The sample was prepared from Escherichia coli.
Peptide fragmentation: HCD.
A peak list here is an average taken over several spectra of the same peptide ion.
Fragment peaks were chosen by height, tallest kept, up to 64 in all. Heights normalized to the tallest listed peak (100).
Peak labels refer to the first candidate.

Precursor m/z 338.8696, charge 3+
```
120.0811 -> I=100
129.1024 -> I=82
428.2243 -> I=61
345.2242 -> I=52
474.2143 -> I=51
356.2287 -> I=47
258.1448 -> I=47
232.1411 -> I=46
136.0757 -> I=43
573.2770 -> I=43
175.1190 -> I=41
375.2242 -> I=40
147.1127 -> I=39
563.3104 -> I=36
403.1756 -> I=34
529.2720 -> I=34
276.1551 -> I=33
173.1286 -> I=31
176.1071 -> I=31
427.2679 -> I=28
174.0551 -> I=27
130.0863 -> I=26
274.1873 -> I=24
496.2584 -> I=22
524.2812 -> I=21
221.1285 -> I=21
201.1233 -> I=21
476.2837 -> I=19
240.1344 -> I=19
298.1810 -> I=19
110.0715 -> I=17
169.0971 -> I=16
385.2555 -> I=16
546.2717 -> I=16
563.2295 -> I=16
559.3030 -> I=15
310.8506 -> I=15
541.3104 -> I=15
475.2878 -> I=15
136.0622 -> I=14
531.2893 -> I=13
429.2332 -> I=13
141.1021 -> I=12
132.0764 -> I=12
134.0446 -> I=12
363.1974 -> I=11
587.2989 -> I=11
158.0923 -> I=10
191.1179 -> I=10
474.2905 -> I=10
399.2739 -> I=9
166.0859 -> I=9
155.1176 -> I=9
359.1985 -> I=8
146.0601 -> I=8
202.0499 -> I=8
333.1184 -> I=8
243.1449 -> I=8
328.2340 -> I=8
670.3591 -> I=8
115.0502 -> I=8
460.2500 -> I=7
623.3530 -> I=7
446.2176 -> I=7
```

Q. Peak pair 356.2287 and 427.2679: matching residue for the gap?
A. Here the gap is 71.0392, a match for alanine (A) with its residue mass of 71.0371.

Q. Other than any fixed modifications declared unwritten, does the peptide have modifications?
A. Negative.

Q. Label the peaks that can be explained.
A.
y1	147.1127
y2	276.1551
y3	375.2242
y4	474.2905
b3	243.1449
b4	356.2287
b5	427.2679
b6	541.3104
y1-18	129.1024
y1-17	130.0863
y2-18	258.1448
b2-17	169.0971
b6-17	524.2812
b7-17	623.3530
a4	328.2340
a5	399.2739

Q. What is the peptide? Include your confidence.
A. KGGLANVVEK [99%]

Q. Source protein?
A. Galactarate dehydratase (L-threo-forming) (garD, P39829), residues 373 to 382.

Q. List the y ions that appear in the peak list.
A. y1, y2, y3 and y4.